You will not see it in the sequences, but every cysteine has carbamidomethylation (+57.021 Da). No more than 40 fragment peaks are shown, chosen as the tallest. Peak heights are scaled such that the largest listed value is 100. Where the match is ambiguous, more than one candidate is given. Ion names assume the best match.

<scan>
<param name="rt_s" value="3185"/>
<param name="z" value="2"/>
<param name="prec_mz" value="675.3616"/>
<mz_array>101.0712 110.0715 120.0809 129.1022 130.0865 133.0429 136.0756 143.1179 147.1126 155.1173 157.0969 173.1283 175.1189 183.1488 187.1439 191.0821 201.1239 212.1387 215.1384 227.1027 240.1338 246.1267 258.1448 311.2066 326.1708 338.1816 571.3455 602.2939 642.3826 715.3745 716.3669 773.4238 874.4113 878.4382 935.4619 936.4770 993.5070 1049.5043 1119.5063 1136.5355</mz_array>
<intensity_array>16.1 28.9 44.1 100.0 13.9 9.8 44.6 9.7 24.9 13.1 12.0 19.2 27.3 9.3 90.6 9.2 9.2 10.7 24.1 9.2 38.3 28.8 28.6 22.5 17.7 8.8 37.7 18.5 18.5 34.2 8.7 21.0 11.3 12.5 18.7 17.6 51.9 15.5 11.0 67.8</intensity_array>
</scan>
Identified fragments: 129.10 -> a2, 993.51 -> y9, 136.08 -> immonium Y, 240.13 -> b3-H2O, 571.35 -> y5, 258.14 -> b3, 147.11 -> y1, 773.42 -> y7, 173.13 -> TV-CO internal, 642.38 -> y6, 326.17 -> PEV internal, 936.48 -> y8, 130.09 -> y1-NH3, 157.10 -> b2, 227.10 -> PE internal, 201.12 -> TV internal
Possible sequences:
1) VGTVGYMAPEVVK (very high, 99%)
Modifications: none; Formula: C61H100N14O18S; Theoretical neutral mass: 1348.7061 Da; Share of listed intensity explained: 46%; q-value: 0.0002; Source protein: G protein-coupled receptor kinase (DPMN_067418, A0A9D3YZM2); Organism: Dreissena polymorpha; Observed mass: 1348.709 Da; Order taken from the database: V1-G2, P9-V12

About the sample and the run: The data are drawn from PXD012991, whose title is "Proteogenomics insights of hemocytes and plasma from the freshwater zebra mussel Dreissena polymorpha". Derived from Dreissena polymorpha. The proteins had been digested by trypsin. Tandem mass spectra were obtained on Q Exactive.